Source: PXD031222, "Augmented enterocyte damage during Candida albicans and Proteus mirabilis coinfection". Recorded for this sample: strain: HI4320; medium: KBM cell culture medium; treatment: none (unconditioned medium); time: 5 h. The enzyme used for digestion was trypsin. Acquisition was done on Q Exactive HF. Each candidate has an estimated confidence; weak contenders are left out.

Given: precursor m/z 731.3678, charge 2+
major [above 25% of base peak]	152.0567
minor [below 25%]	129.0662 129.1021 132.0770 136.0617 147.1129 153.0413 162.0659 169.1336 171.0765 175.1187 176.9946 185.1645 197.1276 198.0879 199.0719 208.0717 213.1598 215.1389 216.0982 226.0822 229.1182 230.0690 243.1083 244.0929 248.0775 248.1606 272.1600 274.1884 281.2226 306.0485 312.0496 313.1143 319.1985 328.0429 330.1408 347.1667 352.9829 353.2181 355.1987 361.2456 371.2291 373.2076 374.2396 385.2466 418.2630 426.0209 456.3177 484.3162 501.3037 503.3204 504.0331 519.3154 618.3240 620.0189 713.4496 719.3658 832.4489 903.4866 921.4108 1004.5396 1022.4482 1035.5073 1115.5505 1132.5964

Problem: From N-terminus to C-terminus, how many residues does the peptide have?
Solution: 13 residues long.

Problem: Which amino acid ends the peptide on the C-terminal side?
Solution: The residue is arginine (R).

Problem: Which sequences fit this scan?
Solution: TNNQTALTSQEVR
Confidence: 99%

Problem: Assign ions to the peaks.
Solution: 175.1187 is y1+ | 274.1884 is y2+ | 618.3240 is y5+ | 719.3658 is y6+ | 832.4489 is y7+ | 903.4866 is y8+ | 1004.5396 is y9+ | 1132.5964 is y10+ | 216.0982 is b2+ | 330.1408 is b3+ | 1115.5505 is y10-NH3+ | 198.0879 is b2-H2O+ | 199.0719 is b2-NH3+ | 313.1143 is b3-NH3+

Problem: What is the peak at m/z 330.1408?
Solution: m/z: 330.1408 | Ion: b3+ | Description: the first 3 residues (TNN), charge 1+

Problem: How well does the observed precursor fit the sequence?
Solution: We calculate m/z 731.3682, so the error is -0.6 ppm.

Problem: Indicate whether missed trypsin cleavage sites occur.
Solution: Missed sites: 0.